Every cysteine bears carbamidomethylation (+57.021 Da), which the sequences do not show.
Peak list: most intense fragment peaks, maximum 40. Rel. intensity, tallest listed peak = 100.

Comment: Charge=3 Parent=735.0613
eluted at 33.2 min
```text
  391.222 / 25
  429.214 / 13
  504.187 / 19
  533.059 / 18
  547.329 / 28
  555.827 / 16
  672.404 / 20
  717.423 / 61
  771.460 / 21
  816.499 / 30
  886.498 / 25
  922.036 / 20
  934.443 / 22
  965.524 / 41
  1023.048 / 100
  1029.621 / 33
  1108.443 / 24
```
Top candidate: SADSATEVVGEKNVVAVGVFPK [90%]
Molecular formula: C97H159N25O33
Precursor error: +4.0 ppm
Cleavages seen: 9 of 21
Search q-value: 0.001
Marked peaks:
m/z 547.329: y5
m/z 717.423: y7
m/z 771.460: y15²⁺
m/z 816.499: y8
m/z 886.498: y17²⁺
m/z 922.036: y18²⁺
m/z 965.524: y19²⁺
m/z 1023.048: y20²⁺
m/z 1029.621: y10

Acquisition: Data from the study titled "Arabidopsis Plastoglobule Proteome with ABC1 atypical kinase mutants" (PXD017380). Sampled organism(s): Arabidopsis thaliana. Sample conditions: strain: Col-0; time: 2.5 weeks growth; medium: soil, 16 hour photoperiod. Protein cleavage by trypsin. The instrument used was Q Exactive.